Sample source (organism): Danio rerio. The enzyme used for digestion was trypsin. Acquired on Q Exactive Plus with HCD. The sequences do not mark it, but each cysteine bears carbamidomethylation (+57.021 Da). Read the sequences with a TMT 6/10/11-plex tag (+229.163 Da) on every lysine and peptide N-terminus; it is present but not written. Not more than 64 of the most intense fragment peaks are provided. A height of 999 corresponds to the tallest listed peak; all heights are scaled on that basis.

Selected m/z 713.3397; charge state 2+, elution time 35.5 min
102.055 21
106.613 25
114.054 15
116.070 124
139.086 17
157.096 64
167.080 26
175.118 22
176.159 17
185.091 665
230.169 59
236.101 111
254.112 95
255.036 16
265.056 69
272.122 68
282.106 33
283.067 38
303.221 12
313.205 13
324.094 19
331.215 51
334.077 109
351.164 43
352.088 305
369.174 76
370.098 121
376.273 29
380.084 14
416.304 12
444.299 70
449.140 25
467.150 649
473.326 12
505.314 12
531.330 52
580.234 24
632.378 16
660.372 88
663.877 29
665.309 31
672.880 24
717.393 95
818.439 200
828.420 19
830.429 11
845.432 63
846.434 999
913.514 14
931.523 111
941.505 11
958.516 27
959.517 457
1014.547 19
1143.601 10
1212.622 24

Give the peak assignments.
{"116.070": "y1", "283.067": "y2", "370.098": "y3", "467.150": "y4", "580.234": "y5", "331.215": "b1", "444.299": "b2", "531.330": "b3", "660.372": "b4", "717.393": "b5", "846.434": "b6", "959.517": "b7", "1143.601": "b9", "185.091": "y2-H3PO4", "265.056": "y2-H2O", "272.122": "y3-H3PO4", "352.088": "y3-H2O", "369.174": "y4-H3PO4", "449.140": "y4-H2O", "828.420": "b6-H2O", "941.505": "b7-H2O", "1212.622": "b10-H3PO4", "303.221": "a1", "416.304": "a2", "632.378": "a4", "818.439": "a6", "931.523": "a7", "255.036": "internal SS[Phospho]", "102.055": "E immonium", "230.169": "intact tag"}

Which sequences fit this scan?
TLSEGEIPSS[Phospho]P
Match probability: 99%

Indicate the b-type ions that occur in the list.
b1, b2, b3, b4, b5, b6, b7 and b9.

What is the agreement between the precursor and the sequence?
Taking 713.3392 as the calculated m/z, the error equals +0.7 ppm.

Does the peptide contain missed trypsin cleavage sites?
None were missed.

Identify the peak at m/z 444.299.
The signal at m/z 444.299 corresponds to b2, namely the first 2 residues (TL), charge 1+.